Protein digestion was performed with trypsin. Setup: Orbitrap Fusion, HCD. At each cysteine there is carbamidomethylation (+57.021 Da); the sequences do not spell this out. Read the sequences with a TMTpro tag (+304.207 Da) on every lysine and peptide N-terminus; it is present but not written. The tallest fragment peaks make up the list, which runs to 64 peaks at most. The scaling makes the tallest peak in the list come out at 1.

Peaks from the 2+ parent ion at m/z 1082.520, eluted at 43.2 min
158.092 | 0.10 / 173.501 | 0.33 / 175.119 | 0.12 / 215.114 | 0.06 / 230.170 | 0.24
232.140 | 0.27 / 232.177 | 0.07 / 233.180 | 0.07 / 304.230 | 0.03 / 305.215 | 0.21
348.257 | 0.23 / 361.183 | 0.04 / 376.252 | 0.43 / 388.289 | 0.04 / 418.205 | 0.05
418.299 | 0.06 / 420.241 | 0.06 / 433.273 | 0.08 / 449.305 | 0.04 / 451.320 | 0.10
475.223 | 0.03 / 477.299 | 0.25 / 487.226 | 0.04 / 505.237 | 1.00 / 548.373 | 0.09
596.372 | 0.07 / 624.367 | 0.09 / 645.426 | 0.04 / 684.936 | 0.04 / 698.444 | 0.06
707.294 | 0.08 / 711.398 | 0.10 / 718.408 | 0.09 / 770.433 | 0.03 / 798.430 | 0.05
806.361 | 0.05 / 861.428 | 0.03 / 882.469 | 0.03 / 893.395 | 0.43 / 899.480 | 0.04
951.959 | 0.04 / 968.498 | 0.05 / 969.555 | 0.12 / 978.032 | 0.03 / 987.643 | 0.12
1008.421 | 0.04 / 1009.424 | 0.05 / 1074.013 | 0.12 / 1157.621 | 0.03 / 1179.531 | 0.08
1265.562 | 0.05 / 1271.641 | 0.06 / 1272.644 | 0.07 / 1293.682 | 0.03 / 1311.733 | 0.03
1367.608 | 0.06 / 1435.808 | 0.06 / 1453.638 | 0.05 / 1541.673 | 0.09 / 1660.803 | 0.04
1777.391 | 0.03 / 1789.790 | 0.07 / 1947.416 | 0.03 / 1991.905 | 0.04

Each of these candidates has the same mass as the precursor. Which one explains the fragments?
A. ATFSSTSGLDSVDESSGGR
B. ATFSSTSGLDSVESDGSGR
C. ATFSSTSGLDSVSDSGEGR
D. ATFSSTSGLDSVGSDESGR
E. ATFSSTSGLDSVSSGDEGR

ATFSSTSGLDSVSDSGEGR, candidate C.

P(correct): 99%
Fragment ions: 158.09 y1-NH3, 175.12 y1, 215.11 y2-NH3, 232.14 y2, 305.22 cleaved tag, 348.26 a1, 361.18 y3, 376.25 b1, 418.21 y4, 449.31 a2, 477.30 b2, 487.23 y5-H2O, 505.24 y5, 596.37 a3, 624.37 b3, 707.29 y7, 711.40 b4, 770.43 a5, 798.43 b5, 806.36 y8, 893.40 y9, 899.48 b6, 968.50 b7-H2O, 1008.42 y10, 1074.01 prec-NH3++, 1265.56 y13, 1271.64 b10, 1272.64 b10 isotope, 1453.64 y15